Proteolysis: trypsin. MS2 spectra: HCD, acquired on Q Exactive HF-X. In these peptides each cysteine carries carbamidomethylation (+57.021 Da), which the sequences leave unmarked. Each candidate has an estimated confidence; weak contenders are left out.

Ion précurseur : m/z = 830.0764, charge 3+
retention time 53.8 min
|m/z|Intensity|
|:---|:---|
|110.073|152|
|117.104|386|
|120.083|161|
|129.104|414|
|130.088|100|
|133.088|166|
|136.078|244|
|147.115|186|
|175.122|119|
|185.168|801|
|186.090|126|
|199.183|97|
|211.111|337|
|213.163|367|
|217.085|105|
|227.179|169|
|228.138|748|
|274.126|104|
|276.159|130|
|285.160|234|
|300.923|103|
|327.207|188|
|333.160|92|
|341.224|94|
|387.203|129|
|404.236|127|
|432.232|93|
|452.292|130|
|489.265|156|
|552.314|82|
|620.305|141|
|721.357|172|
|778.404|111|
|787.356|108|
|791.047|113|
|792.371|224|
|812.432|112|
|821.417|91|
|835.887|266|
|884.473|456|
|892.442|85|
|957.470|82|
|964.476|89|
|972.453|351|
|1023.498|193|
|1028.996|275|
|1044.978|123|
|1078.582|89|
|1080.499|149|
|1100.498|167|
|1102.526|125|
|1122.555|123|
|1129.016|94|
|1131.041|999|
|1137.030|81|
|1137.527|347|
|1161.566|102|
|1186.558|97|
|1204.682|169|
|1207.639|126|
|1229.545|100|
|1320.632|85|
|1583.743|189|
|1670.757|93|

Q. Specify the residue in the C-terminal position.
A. Arginine (R)

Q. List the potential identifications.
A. VQGFICISPEKESEYTMGAWR
Conf.: 0.90
Other contenders: none

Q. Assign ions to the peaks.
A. y1 175.122; y4 489.265; y5 620.305; y6 721.357; y9 1100.498; y10 1229.545; y13 1583.743; y13^2 792.371; y14 1670.757; y14^2 835.887; y15^2 892.442; y16^2 972.453; y17^2 1028.996; y18^2 1102.526; y19^2 1131.041; b2 228.138; b3 285.160; b4 432.232; y20-NH3^2 1186.558; b2-NH3 211.111; a4 404.236; int(QG) 186.090; int(ES) 217.085; int(IC) 274.126; int(QGF) 333.160; imm. F 120.083; imm. Y 136.078

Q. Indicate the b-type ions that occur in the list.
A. b2, b3 and b4.

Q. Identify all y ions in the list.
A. y1, y4, y5, y6, y9, y10, y13, y14, y15, y16, y17, y18 and y19.

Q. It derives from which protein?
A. GNAT family N-acetyltransferase (BTBSAS_10190, A0A1D2K000, Brochothrix thermosphacta), residues 60 to 80.

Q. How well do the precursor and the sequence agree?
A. Error in ppm: +20.5 (calculated m/z 830.0594).